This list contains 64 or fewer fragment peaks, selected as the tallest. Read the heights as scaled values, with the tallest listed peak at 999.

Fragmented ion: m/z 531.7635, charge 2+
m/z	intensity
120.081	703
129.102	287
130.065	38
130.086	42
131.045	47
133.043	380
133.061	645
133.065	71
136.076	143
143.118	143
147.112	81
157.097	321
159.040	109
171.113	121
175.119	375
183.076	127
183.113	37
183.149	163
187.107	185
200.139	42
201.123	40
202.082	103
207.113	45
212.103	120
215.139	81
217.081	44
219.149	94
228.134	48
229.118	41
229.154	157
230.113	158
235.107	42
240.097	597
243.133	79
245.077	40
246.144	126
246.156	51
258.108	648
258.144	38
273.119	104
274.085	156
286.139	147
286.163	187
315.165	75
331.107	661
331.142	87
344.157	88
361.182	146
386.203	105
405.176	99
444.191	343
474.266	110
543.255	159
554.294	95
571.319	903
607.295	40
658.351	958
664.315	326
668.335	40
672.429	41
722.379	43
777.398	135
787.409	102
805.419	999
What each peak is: 175.119 is y1 +R; 361.182 is y3 +GE; 474.266 is y4 +I; 571.319 is y5 +P; 286.163 is y5^2; 658.351 is y6 +S; 805.419 is y7 +F; 159.040 is b1 +[Carbamyl]-D; 258.108 is b2 +V; 405.176 is b3 +F; 344.157 is y3-NH3; 554.294 is y5-NH3; 787.409 is y7-H2O; 240.097 is b2-H2O; 131.045 is a1; 230.113 is a2; 143.118 is internal IG-CO; 171.113 is internal IG; 207.113 is internal FS-CO; 235.107 is internal FS; 120.081 is immonium F
Interpretation: [Carbamyl]-DVFSPIGER
Confidence: 85%
Modified residues: carbamylation on the N-terminus; Elemental formula: C46H71N13O16; Monoisotopic mass: 1061.5142 Da; Error: -1.6 ppm; Bond coverage: 7 of 8; From protein: Puromycin-sensitive aminopeptidase (NPEPPS, P55786); Measured neutral mass: 1061.512 Da; Residues whose order the peaks leave open: G7-E8

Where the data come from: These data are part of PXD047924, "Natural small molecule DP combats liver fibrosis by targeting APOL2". Sampled organism(s): Homo sapiens. The enzyme used for digestion was trypsin. Fragment spectra were generated by HCD and measured on Q Exactive.